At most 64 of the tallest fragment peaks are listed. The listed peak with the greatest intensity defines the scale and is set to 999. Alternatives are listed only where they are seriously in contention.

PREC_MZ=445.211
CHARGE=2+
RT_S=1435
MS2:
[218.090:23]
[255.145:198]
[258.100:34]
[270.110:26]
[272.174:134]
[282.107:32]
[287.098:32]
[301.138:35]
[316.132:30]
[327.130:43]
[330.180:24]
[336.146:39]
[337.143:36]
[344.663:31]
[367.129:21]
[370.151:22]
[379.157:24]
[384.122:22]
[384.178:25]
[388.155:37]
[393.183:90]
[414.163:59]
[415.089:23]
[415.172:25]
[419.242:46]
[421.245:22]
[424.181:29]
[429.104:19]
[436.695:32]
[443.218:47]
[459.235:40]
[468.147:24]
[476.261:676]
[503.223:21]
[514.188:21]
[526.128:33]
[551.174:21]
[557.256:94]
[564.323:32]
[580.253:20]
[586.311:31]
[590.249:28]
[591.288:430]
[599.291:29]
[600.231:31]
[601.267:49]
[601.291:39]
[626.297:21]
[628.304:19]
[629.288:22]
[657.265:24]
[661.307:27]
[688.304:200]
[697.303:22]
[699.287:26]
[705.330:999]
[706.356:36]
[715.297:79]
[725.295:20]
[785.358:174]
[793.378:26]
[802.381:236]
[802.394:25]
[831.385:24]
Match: SPNDGFPR
Match probability: 99%
Formula: C38H56N12O13 | Bond coverage: 7 of 7 | From protein: Acyl-CoA thioesterase 2 (CCNA_03764, A0A0H3CDZ4) | Protein positions: 25-32 | Measured neutral mass: 888.407 Da | Termini: one end was not made by the enzyme
Fragment ions: 272.174 [y2], 419.242 [y3], 476.261 [y4], 591.288 [y5], 705.330 [y6], 802.381 [y7], 414.163 [b4], 715.297 [b7], 255.145 [y2-NH3], 459.235 [y4-NH3], 688.304 [y6-NH3], 344.663 [y6-NH3²⁺], 785.358 [y7-NH3], 393.183 [y7-NH3²⁺], 282.107 [b3-NH3], 600.231 [b6-H2O], 697.303 [b7-H2O], 436.695 [prec-NH3²⁺], 287.098 [int NDG], 327.130 [int PND]

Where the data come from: The sample was sourced from Caulobacter vibrioides NA1000. The proteins underwent trypsin digestion. Data acquired on timsTOF Pro.